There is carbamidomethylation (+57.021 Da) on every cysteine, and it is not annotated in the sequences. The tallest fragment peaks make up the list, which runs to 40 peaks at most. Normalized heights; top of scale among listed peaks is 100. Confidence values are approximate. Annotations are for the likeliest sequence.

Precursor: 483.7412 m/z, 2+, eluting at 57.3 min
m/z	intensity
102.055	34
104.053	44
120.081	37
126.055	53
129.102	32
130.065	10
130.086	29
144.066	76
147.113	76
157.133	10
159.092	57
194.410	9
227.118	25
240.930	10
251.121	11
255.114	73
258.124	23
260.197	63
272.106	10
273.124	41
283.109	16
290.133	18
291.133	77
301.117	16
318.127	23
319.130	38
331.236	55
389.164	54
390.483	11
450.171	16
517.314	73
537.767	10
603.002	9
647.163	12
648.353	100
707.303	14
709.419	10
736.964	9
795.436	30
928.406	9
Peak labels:
  147.113 y1 +K
  260.197 y2 +L
  331.236 y3 +A
  517.314 y4 +W
  648.353 y5 +M
  795.436 y6 +F
  319.130 b2 +[+42.0106]-EF
  450.171 b3 +M
  129.102 y1-H2O
  130.086 y1-NH3
  301.117 b2-H2O
  144.066 a1
  291.133 a2
  258.124 int(WA)
  290.133 int(MW-CO)
  318.127 int(MW)
  389.164 int(MWA)
  102.055 Imm-E
  104.053 Imm-M
  120.081 Imm-F
  159.092 Imm-W
Best candidate: [+42.0106]-EFMWALK (very strong, 99%)
Monoisotopic mass: 965.4681 Da
Precursor error: -0.2 ppm
Share of listed intensity explained: 73%
Measured neutral mass: 965.468 Da
Order not fixed by the main ion series: none

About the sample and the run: The material is from Homo sapiens. The proteins had been digested by trypsin. The fragmentation method was HCD.